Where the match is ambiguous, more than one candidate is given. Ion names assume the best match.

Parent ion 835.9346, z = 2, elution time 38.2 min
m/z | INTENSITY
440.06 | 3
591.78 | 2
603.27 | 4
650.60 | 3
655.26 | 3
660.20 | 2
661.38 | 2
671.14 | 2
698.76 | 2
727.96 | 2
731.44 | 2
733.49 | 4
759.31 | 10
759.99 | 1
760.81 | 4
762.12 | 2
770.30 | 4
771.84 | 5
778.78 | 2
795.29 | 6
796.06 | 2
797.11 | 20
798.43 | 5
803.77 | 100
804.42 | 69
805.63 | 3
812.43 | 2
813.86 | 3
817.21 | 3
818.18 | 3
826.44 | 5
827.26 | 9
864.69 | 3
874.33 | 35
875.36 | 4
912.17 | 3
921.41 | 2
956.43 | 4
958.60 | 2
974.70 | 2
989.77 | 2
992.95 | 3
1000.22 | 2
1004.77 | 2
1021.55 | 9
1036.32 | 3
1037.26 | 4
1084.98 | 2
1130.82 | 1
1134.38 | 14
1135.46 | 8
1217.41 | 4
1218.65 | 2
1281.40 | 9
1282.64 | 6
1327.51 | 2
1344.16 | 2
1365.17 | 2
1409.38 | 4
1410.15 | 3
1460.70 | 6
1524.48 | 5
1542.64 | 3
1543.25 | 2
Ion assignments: b8 = 874.33, y6 = 797.11, b10 = 1134.38, b7 = 759.31, b11 = 1281.40, b9 = 1021.55, b10 13C = 1135.46, b13 = 1524.48, b5 = 603.27, b12 = 1409.38, b8 13C = 875.36, y7 = 912.17, b4 = 440.06, b6 = 660.20
Possible sequences: {"RVALYGVDFLM(+15.99)QDK": 0.99}
Mods: oxidation on M11
Precursor error: +2.9 ppm
Share of listed intensity explained: 29%
Protein match: Formate acetyltransferase (C8U37_10827, A0A2T5IKY9)
Position in protein: 176-189
Protein's organism: Trichococcus patagoniensis
Neutral mass: 1669.855 Da
Stretches of unproven order: R1-L4

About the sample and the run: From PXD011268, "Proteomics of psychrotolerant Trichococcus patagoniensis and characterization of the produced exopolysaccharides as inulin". The biological source of the sample is Trichococcus patagoniensis. Sample details: strain: DSM 18806T; material: cells; treatment: growth at 30 °C; extract: French press lysate, in-gel tryptic digest; fraction: gel slice a. Protein digestion was performed with trypsin. Acquisition: CID on LTQ Orbitrap. Fragment m/z values are accurate only to about 0.5.